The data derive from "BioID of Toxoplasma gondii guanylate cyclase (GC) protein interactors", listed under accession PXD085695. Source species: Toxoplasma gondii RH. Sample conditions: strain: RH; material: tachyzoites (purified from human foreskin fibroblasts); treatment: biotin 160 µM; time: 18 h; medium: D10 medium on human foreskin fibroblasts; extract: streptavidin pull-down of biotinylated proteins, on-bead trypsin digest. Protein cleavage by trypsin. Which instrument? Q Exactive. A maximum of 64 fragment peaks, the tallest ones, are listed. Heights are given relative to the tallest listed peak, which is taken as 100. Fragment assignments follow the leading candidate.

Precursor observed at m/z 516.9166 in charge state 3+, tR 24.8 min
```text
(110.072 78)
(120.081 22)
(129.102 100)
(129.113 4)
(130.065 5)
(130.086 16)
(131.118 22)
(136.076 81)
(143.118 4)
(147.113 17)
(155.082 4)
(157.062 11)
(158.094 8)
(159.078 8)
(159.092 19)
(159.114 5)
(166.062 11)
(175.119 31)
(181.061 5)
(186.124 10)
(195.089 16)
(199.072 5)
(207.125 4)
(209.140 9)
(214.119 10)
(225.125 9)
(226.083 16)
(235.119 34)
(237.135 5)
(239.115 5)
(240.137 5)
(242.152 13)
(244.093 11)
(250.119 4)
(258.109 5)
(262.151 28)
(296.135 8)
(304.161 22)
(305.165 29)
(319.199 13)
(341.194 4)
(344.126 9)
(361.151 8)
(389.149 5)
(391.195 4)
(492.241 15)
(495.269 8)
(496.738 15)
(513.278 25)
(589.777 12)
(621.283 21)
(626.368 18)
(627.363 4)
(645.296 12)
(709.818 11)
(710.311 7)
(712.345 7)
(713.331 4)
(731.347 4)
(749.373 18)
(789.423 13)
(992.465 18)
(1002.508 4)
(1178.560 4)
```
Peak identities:
ion	m/z
y1+	175.119
y2+	262.151
y3+	391.195
y4+	492.241
y5+	621.283
y6+	749.373
y9+	992.465
y9++	496.738
y10+	1178.560
y10++	589.777
b2+	242.152
y1-NH3+	158.094
y11-H2O++	645.296
y12-NH3++	709.818
b2-NH3+	225.125
GGE-H2O internal	226.083
GGE internal	244.093
imm. R	129.113
imm. W	159.092
Hits: {"LQEWGGEKETESR": "99%"}
Modifications: none
Mass error: +4.1 ppm
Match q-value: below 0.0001
Protein match: DEAD/DEAH box helicase domain-containing protein (BN1205_093710, B6KA36)
Protein positions: 530-542
Organism: Toxoplasma gondii
Precursor neutral mass: 1547.728 Da